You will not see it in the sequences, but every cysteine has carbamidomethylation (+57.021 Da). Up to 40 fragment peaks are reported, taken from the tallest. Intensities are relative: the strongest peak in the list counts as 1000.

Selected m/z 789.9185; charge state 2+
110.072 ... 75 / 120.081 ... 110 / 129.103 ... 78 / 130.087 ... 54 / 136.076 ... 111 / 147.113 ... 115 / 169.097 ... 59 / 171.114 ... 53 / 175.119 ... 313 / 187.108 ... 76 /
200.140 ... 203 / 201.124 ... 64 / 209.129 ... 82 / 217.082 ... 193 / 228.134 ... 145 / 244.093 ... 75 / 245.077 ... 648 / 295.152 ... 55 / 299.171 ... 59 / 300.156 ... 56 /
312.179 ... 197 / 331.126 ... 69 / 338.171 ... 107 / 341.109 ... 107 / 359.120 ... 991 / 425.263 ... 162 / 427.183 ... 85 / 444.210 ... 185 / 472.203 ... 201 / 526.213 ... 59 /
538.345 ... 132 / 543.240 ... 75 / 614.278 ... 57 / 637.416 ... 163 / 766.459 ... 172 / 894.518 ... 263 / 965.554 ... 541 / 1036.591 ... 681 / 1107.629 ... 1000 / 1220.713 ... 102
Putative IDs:
- DENIAAAQEVLLHR (firm, 99%)
Intensity explained: 87%
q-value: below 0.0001
Protein: Fructose-bisphosphate aldolase 1 (aldo-1, P54216)
Organism: Caenorhabditis elegans
Labelled peaks:
mz,ion
175.12,y1
312.18,y2
425.26,y3
538.35,y4
637.42,y5
766.46,y6
894.52,y7
965.55,y8
1036.59,y9
1107.63,y10
1220.71,y11
245.08,b2
359.12,b3
472.20,b4
543.24,b5
614.28,b6
295.15,y2-17
341.11,b3-18
526.21,b5-17
217.08,a2
331.13,a3
444.21,a4
200.14,int NI-28
228.13,int NI
244.09,int EN
299.17,int NIA
110.07,Imm-H

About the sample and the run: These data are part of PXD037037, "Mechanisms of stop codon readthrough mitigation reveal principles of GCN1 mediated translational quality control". Organisms in this study: Caenorhabditis elegans and Homo sapiens. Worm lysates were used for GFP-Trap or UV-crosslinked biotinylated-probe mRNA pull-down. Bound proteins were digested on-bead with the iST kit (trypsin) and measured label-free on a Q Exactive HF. Protein cleavage by trypsin. The instrument in this experiment was Q Exactive HF; ions were fragmented by HCD.